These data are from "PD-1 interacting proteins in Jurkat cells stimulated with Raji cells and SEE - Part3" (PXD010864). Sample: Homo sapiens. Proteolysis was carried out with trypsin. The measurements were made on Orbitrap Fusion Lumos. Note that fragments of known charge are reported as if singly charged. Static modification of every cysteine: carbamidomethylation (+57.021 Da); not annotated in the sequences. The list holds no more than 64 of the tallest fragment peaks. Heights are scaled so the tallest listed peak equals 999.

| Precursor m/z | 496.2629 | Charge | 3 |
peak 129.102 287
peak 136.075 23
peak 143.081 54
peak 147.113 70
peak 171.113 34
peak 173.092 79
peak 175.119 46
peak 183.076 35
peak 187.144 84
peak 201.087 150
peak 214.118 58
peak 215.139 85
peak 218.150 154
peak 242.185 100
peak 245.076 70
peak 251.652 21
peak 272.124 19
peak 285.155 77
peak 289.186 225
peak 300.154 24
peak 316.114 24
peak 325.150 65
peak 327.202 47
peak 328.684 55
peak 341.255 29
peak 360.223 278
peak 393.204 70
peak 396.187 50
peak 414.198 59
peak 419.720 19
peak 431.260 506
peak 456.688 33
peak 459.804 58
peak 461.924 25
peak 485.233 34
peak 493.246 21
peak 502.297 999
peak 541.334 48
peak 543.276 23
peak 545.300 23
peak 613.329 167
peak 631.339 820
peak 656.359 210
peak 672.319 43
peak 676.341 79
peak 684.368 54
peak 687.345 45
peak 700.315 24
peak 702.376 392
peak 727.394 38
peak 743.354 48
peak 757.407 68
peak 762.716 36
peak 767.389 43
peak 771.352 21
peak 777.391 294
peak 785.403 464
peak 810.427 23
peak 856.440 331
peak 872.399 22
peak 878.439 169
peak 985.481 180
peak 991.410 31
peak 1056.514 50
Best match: IKVAEDEAEAAAAAK - 0.99
Modifications: none
Chemical formula: C63H107N17O24
Monoisotopic mass: 1485.7675 Da
Explained intensity: 81%
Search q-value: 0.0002
Protein: Amino acid transporter heavy chain SLC3A2 (SLC3A2, P08195)
Residues: 146-160
Protein's organism: Homo sapiens
Observed mass: 1485.767 Da
Order taken from the database: A4-E5
Assignments: 147.113: y1 | 218.150: y2 | 289.186: y3 | 360.223: y4 | 431.260: y5 | 502.297: y6 | 251.652: y6²⁺ | 631.339: y7 | 702.376: y8 | 687.345: y14²⁺ | 242.185: b2 | 341.255: b3 | 541.334: b5 | 656.359: b6 | 328.684: b6²⁺ | 785.403: b7 | 393.204: b7²⁺ | 856.440: b8 | 985.481: b9 | 493.246: b9²⁺ | 1056.514: b10 | 129.102: y1-H2O | 613.329: y7-H2O | 684.368: y8-H2O | 767.389: b7-H2O | 419.720: b8-H2O²⁺ | 757.407: a7 | 143.081: int AA | 171.113: int VA | 173.092: int AE-CO | 183.076: int AE-H2O | 201.087: int AE | 214.118: int AAA | 245.076: int ED | 272.124: int AEA | 285.155: int AAAA | 300.154: int VAE | 316.114: int AED